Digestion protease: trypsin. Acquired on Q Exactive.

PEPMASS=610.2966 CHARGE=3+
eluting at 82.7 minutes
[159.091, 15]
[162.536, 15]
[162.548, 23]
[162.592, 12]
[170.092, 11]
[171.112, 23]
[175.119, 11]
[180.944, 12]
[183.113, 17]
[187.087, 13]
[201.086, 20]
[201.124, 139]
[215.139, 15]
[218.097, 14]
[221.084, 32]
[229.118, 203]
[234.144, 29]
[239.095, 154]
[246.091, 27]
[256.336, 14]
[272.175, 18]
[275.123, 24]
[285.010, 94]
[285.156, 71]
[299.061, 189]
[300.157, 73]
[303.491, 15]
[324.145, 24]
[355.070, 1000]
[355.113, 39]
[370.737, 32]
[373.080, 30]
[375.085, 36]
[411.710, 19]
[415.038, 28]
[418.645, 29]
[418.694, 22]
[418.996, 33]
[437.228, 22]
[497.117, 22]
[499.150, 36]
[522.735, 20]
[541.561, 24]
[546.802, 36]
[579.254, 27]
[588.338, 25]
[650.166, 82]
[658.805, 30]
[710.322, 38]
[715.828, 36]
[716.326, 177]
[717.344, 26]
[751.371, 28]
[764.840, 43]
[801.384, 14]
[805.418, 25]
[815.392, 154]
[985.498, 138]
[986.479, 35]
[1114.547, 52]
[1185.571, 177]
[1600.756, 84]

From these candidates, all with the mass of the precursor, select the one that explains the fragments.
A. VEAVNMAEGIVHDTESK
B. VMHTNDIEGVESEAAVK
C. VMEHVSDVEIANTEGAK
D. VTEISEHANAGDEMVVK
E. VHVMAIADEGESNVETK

It's A: VEAVNMAEGIVHDTESK.

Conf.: firm
Peaks accounted for: 201.124 a2 | 229.118 b2 | 234.144 y2 | 285.156 internal AVN | 300.157 b3 | 579.254 y5 | 658.805 y12^2+ | 715.828 y13^2+ | 716.326 y6 | 815.392 y7 | 985.498 y9 | 1114.547 y10 | 1185.571 y11 | 1600.756 y15